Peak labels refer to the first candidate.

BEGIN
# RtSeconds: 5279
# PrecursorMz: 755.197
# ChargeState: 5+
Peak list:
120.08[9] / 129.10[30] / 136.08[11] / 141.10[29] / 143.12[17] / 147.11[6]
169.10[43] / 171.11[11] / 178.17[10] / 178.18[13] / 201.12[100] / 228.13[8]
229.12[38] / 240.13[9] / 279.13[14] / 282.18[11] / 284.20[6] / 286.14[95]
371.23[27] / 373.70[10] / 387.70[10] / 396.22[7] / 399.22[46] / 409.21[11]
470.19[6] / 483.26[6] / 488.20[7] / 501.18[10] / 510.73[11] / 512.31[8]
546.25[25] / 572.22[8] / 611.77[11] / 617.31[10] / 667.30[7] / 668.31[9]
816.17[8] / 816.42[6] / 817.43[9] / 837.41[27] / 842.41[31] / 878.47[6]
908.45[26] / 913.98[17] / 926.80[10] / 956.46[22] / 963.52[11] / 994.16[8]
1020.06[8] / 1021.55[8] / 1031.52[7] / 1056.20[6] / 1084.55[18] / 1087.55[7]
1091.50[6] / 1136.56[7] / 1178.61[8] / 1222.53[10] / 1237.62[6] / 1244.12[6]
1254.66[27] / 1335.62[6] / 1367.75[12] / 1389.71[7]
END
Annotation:
120.08: immonium F
129.10: y1-H2O
141.10: internal PA-CO
143.12: internal IG-CO
147.11: y1
169.10: internal PA
171.11: internal IG
201.12: a2
228.13: internal IN
229.12: b2
282.18: internal IPA
284.20: internal IGL
286.14: b3
371.23: a4
396.22: internal PAIN
399.22: b4
409.21: y3
483.26: internal PAINS
512.31: b5
617.31: y5
842.41: y7
878.47: y15 2+
913.98: y16 2+
926.80: y25 3+
956.46: y8
963.52: y17 2+
1020.06: y18 2+
1031.52: y28 3+
1084.55: y9
1087.55: y30 3+
1178.61: y21 2+
1244.12: y22 2+
1254.66: y11
1367.75: y12
1389.71: y25 2+
Assignment: DIGLIPAINSPGHMDAMLVAMEKLGIKNPQAHFDK
Chance of being right: 0.99
Modifications: none | Chemical formula: C167H271N45O48S3 | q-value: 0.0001 | Precursor neutral mass: 3770.949 Da

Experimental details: Protein cleavage by trypsin. Setup: Orbitrap Fusion Lumos, HCD.